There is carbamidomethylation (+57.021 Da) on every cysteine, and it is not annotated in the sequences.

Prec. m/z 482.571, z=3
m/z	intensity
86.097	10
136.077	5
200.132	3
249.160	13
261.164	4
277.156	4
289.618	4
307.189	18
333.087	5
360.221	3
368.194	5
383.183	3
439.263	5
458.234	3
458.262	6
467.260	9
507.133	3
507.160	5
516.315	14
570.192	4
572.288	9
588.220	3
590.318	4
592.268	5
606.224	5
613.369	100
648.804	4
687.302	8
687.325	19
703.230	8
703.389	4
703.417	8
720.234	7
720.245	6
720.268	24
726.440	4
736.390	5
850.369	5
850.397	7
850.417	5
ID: SSGCDVNLPGVNVK
How sure: strong
Lower-ranked matches: none
Chemical formula: C59H100N18O22S; Theoretical neutral mass: 1444.6980 Da; Share of listed intensity explained: 58%; Backbone bonds with an ion: 6 of 13; Protein: Neuroblast differentiation-associated protein AHNAK (AHNAK, Q09666); Protein's organism: Homo sapiens; Order not fixed by the main ion series: S1-D5, G10-V11, N12-K14
Peak identities: 360.221 = y_3 | 516.315 = y_5 | 613.369 = y_6 | 307.189 = y_6++ | 726.440 = y_7 | 507.160 = b_5 | 606.224 = b_6 | 720.268 = b_7 | 588.220 = b_6-H2O | 703.230 = b_7-NH3 | 333.087 = GCD internal | 368.194 = PGVN internal | 467.260 = PGVNV internal | 86.097 = immonium L/I

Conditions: Sample: Homo sapiens. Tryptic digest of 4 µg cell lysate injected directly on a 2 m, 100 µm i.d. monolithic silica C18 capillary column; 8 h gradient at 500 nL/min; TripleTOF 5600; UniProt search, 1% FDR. The enzyme used for digestion was trypsin. Acquisition instrument: TripleTOF 5600.